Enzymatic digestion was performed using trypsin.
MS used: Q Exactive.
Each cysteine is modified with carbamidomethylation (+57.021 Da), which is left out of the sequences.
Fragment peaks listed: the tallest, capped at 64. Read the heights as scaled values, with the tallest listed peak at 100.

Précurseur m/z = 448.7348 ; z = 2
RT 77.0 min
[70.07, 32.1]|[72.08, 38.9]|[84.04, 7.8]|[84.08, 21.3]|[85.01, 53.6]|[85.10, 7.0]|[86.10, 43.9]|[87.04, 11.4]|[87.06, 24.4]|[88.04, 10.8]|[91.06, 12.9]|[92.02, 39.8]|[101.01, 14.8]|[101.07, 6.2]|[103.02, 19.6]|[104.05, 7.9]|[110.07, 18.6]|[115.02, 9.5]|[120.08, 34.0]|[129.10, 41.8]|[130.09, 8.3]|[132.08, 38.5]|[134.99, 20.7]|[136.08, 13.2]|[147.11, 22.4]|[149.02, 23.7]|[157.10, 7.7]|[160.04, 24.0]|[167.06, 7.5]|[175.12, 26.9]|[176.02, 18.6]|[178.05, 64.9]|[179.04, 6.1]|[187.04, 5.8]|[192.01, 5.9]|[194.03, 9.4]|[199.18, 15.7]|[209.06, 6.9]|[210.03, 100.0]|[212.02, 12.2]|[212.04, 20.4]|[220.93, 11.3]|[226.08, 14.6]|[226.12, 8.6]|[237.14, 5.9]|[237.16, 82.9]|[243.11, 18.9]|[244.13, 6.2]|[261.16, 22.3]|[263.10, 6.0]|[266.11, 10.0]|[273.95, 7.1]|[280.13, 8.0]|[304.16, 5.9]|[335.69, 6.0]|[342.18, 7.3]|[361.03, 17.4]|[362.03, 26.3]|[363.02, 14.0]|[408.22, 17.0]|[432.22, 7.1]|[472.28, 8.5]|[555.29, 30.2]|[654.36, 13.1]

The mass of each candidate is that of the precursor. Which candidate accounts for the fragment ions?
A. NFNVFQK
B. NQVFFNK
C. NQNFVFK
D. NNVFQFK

B, sequence NQVFFNK.

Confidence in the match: 99%
Marked peaks: 129.10 (y1-H2O), 72.08 (V immonium), 120.08 (F immonium), 555.29 (y4), 87.06 (a1), 147.11 (y1), 261.16 (y2), 84.08 (K-NH3 immonium), 243.11 (b2), 408.22 (y3), 226.08 (b2-NH3), 654.36 (y5), 130.09 (y1-NH3), 84.04 (Q-NH3 immonium), 342.18 (b3), 101.07 (Q immonium), 244.13 (y2-NH3)